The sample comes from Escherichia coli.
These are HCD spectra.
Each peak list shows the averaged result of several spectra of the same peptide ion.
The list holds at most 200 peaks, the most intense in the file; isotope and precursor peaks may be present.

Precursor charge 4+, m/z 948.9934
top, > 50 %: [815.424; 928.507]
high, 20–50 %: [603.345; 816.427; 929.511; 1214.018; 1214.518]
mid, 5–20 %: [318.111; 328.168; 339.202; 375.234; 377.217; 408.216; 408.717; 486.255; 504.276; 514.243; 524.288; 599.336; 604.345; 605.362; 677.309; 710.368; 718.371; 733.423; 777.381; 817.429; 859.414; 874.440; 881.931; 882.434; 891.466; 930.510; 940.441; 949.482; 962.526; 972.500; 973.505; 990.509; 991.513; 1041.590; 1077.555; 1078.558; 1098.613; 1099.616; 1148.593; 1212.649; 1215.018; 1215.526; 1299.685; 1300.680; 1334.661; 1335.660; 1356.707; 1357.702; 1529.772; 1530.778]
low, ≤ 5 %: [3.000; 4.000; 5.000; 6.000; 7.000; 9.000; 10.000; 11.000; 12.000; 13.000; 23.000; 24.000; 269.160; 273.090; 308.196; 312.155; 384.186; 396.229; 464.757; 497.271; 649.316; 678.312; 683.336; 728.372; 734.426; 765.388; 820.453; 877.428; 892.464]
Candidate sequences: {"TLPMVWYVPPLSPIQSAADAGELGSNGILPDVESLR": "90%"}
Molecular formula: C171H270N42O53S
Calculated monoisotopic mass: 3791.9444 Da
Organism: Escherichia coli
Assignments: 308.196 is int PPL; 312.155 is int PDV; 328.168 is int PMV; 339.202 is int PIQ; 375.234 is y3; 408.216 is y7^2; 408.717 is y7^2 M+1; 464.757 is y8^2; 497.271 is int PIQSA; 504.276 is y4; 514.243 is int PMVW; 524.288 is b5-H2O; 603.345 is y5; 604.345 is y5 M+1; 605.362 is int PPLSPI; 677.309 is int PMVWY; 678.312 is int PMVWY M+1; 710.368 is b6-H2O; 718.371 is y6; 728.372 is b6; 815.424 is y7; 816.427 is y7 M+1; 817.429 is y7 M+2; 928.507 is y8; 929.511 is y8 M+1; 930.510 is y8 M+2; 962.526 is a8; 972.500 is b8-H2O; 973.505 is b8-H2O M+1; 990.509 is b8; 991.513 is b8 M+1; 1041.590 is y9; 1098.613 is y10; 1099.616 is y10 M+1; 1212.649 is y11; 1299.685 is y12; 1300.680 is y12 M+1; 1356.707 is y13; 1357.702 is y13 M+1